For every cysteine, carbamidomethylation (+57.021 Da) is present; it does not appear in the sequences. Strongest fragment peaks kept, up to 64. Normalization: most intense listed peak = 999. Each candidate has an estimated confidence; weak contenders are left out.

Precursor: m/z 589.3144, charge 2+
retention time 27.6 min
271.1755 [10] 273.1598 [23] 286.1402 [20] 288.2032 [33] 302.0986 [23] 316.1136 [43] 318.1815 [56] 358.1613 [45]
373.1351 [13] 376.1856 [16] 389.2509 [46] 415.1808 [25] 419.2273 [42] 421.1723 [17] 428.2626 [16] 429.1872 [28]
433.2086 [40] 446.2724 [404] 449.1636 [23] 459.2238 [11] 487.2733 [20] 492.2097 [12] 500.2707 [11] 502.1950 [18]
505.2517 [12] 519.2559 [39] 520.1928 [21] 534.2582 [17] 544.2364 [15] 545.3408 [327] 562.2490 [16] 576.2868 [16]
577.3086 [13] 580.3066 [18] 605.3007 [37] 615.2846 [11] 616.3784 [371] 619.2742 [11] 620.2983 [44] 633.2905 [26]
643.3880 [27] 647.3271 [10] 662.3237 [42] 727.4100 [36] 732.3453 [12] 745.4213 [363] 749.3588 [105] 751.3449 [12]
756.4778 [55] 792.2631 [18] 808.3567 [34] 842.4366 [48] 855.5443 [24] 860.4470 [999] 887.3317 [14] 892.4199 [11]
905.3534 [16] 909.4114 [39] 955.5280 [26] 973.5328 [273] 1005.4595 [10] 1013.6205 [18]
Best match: GFIDEAVGTIR
Confidence: 0.99
Lower-ranked matches: nothing close
Modified residues: none | Precursor mass error: +0.3 ppm | Source protein: GMP synthase [glutamine-hydrolyzing] (guaA, Q1D5W6) | Residues: 204-214 | Protein's organism: Myxococcus xanthus | Neutral mass: 1176.614 Da
Ions assigned: 271.1755: y2-NH3, 288.2032: y2, 316.1136: internal-DEA, 318.1815: b3, 358.1613: internal-IDE, 376.1856: internal-FID, 389.2509: y3, 415.1808: internal-DEAV, 428.2626: y4-H2O, 433.2086: b4, 446.2724: y4, 487.2733: y9++, 534.2582: a5, 544.2364: b5-H2O, 545.3408: y5, 562.2490: b5, 580.3066: parent-H2O++, 616.3784: y6, 633.2905: b6, 727.4100: y7-H2O, 745.4213: y7, 842.4366: y8-H2O, 860.4470: y8, 955.5280: y9-H2O, 973.5328: y9

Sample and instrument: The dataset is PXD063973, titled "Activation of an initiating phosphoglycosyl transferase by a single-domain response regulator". In terms of species, the sample is from Myxococcus xanthus DK 1622. Digested with trypsin. Instrument used: Orbitrap Exploris 480. Fragmentation used: HCD.